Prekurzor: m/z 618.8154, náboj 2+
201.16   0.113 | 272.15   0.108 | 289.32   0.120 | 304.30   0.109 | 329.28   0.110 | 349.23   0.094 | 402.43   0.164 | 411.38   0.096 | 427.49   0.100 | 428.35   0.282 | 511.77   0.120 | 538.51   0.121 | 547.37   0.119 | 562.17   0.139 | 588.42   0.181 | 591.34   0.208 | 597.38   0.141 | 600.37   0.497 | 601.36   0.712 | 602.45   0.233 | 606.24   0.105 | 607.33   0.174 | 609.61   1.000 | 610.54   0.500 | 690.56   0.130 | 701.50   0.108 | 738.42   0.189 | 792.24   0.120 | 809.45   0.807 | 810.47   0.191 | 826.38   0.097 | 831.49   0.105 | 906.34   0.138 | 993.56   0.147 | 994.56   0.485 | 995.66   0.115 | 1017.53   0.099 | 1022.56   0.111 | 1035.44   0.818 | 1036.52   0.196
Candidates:
1. DVNVANNVYTK, probability 99%
Modified residues: none
Theoretical neutral mass: 1235.6146 Da
Share of listed intensity explained: 34%
Bond coverage: 5 of 10
Observed mass: 1235.616 Da
Marked peaks:
329.28,b3
411.38,y3
428.35,b4
511.77,y9^2
607.33,y5-17
609.61,precursor-18^2
738.42,y6
809.45,y7
810.47,y7 isotope
826.38,b8
1022.56,y9

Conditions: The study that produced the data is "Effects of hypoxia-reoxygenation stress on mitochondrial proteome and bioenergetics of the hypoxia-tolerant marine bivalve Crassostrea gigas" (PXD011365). The specimen is from Magallana gigas. Experimental condition: material: gill mitochondria. Peptides were generated by digestion with trypsin. Precursors were fragmented using CID. Fragment tolerance: 0.5 m/z.